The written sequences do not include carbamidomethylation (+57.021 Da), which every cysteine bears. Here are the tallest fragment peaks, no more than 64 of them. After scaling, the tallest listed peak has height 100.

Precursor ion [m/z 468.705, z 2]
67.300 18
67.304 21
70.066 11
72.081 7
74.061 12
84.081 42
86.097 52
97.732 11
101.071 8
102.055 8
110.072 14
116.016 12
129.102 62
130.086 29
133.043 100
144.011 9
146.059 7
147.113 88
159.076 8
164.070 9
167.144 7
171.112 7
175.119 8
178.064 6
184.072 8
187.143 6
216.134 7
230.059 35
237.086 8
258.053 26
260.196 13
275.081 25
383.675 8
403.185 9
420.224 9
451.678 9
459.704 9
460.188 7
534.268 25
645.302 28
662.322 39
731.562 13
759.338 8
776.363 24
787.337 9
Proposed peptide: CNQNCLK, high
Calculated mass: 935.3953 Da
Share of listed intensity explained: 68%
Bond coverage: 6 of 6
Neutral mass: 935.395 Da
Residues the ladder does not order: none
Peak identities:
84.081 → Imm-K-NH3
86.097 → Imm-L/I
101.071 → Imm-Q
129.102 → y1-H2O
130.086 → y1-NH3
133.043 → a1
147.113 → y1
258.053 → b2-NH3
260.196 → y2
275.081 → b2
420.224 → y3
459.704 → precursor-H2O(2+)
460.188 → precursor-NH3(2+)
534.268 → y4
645.302 → y5-NH3
662.322 → y5
759.338 → y6-NH3
776.363 → y6

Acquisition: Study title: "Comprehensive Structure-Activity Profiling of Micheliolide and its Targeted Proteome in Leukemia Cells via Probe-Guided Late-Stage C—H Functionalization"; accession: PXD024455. Taxonomy: Homo sapiens. The peptides come from proteins digested with trypsin. Instrument used: Q Exactive Plus. Fragmentation used: HCD.